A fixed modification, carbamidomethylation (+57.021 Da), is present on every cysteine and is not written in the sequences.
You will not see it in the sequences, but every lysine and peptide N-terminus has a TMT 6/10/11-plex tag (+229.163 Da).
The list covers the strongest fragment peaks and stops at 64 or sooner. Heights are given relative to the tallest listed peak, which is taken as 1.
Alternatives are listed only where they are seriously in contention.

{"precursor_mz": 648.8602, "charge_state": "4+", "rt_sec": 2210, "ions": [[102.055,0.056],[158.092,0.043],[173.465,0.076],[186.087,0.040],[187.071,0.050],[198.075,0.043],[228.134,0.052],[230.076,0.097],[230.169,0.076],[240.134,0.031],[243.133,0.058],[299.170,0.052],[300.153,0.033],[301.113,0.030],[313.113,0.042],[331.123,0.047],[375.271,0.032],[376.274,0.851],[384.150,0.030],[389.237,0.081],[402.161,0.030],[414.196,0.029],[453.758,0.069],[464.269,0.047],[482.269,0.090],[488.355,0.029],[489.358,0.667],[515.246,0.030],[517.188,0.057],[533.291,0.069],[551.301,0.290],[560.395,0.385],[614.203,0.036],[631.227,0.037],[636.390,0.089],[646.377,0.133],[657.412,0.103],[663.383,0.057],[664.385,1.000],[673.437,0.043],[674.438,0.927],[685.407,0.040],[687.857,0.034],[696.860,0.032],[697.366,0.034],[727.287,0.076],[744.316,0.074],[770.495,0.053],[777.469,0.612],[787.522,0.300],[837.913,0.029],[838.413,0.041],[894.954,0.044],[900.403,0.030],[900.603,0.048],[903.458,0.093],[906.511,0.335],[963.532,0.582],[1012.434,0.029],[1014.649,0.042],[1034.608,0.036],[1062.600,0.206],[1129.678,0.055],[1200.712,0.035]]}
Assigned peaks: y1 at 376.274; y2 at 489.358; y3 at 560.395; y4 at 674.438; y5 at 787.522; y6 at 900.603; y7 at 1014.649; y8 at 1129.678; y9 at 1200.712; b2 at 464.269; b3 at 551.301; b4 at 664.385; b5 at 777.469; b6 at 906.511; b7 at 963.532; b8 at 1062.600; y4-NH3 at 657.412; y5-NH3 at 770.495; b3-H2O at 533.291; b4-H2O at 646.377; a4 at 636.390; a8 at 1034.608; internal NA-CO at 158.092; internal NA at 186.087; internal EG at 187.071; internal NL at 228.134; internal ND at 230.076; internal IE at 243.133; internal LNA at 299.170; internal IEG at 300.153; internal ADN at 301.113; internal NDT-H2O at 313.113; internal NDT at 331.123; internal NDTA at 402.161; internal ADNL at 414.196; imm(E) at 102.055; whole tag at 230.169
Best hit: YASIIEGVNDTADNLLNAIK
Confidence in the match: almost certain, 99%
PTMs: only the fixed ones
Precursor mass error: -3.7 ppm
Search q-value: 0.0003
Residues the ladder does not order: Y1-A2, N9-T11

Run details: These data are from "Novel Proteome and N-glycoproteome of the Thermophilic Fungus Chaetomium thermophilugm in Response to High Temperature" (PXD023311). The biological source of the sample is Thermochaetoides thermophila. The study asks how the thermophilic fungus Chaetomium thermophilum adapts to high temperature. Mycelia grown for 3 days at the minimum, optimum and maximum growth temperatures (30, 50 and 55 °C) were compared by TMT-labelled quantitative proteomics and HILIC-enriched N-glycoproteomics. The sample: strain: CGMCC 3.17990; material: mycelium; medium: CCM medium; time: 3 days growth; temperature: 30, 50 and 55 °C mixed in one TMT set; fraction: 11. Protease used: trypsin. Instrument = Q Exactive Plus; fragmentation = HCD.